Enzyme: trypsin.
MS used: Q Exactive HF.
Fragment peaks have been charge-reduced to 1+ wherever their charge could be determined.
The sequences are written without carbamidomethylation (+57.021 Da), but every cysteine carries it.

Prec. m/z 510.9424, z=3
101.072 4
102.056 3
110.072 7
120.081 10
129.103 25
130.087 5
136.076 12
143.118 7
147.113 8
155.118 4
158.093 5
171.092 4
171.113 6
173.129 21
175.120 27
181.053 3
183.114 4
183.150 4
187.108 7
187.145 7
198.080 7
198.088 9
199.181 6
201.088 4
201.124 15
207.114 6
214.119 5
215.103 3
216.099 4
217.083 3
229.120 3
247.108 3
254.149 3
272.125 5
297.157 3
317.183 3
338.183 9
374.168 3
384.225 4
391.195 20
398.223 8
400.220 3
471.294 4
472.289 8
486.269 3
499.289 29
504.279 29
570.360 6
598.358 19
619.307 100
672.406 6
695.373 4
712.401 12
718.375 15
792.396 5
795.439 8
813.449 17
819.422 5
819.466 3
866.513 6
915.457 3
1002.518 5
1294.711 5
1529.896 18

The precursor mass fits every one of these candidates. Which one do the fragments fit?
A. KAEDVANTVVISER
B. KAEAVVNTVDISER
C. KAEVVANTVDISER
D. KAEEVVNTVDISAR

The answer is KAEAVVNTVDISER, option B. A count of matched b and y ions gives 3 for A, 11 for B, 9 for C and 1 for D.

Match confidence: 99%
Assigned peaks: immonium E 102.06; int(AV-CO) 143.12; y1-NH3 158.09; int(AV) 171.11; int(TV-CO) 173.13; y1 175.12; b2-NH3 183.11; int(VD-CO) 187.11; int(NT-H2O) 198.09; int(AE) 201.09; int(TV) 201.12; int(VN) 214.12; int(VD) 215.10; int(NT) 216.10; int(SE) 217.08; int(DI) 229.12; int(AEA) 272.13; y3-NH3 374.17; int(AVVN) 384.23; y3 391.20; b8-H2O 2+ 398.22; b4 400.22; a5 471.29; y4-H2O 486.27; b5 499.29; y4 504.28; a6 570.36; b6 598.36; y5 619.31; b7-NH3 695.37; b7 712.40; y6 718.38; b8-H2O 795.44; b8 813.45; y7 819.42; y8-H2O 915.46